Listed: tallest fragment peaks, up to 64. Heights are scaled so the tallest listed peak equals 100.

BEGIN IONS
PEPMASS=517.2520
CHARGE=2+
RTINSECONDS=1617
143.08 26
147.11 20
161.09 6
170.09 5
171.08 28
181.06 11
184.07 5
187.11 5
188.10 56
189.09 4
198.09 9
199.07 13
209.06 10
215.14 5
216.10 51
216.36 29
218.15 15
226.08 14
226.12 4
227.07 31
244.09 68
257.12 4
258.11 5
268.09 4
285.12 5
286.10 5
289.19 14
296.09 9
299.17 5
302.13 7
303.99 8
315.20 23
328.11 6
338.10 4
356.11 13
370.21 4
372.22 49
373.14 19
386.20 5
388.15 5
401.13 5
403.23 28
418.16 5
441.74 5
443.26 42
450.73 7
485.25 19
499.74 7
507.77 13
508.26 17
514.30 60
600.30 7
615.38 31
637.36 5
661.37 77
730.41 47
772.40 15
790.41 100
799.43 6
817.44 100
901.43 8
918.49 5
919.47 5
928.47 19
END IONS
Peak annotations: 147.11: y1; 218.15: y2; 315.20: y3; 372.22: y4; 443.26: y5; 514.30: y6; 661.37: y7; 790.41: y8; 244.09: b2; 373.14: b3; 772.40: y8-H2O; 450.73: y9-H2O(2+); 226.08: b2-H2O; 227.07: b2-NH3; 356.11: b3-NH3; 216.10: a2; 143.08: internal AA; 226.12: internal AGP; 258.11: internal QE
Call: DQEFAAGPAK [secure, 99%]
Modified residues: none; Error: +1.8 ppm; Share of listed intensity explained: 51%; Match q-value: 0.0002; Protein match: Protein 4.1 (EPB41L3, E1B7S3); Location: 68-77; Organism: Bos taurus
Looks chimeric with: NTSDVINAAK (2+), giving 289.19: y3; 403.23: y4; 418.16: b4; 615.38: y6; 730.41: y7; 817.44: y8; 918.49: y9

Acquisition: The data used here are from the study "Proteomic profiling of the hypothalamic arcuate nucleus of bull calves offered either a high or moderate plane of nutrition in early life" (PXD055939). The specimen is from Bos taurus. Tissue homogenised with beads, protein extracted and digested with the PreOmics iST kit; peptides in 3% acetonitrile/0.1% formic acid analysed by label-free nanoLC-MS/MS on an M-Class UPLC coupled to a Q Exactive HF-X; MaxQuant/Andromeda search. Proteins were digested with trypsin. Dissociation method: HCD.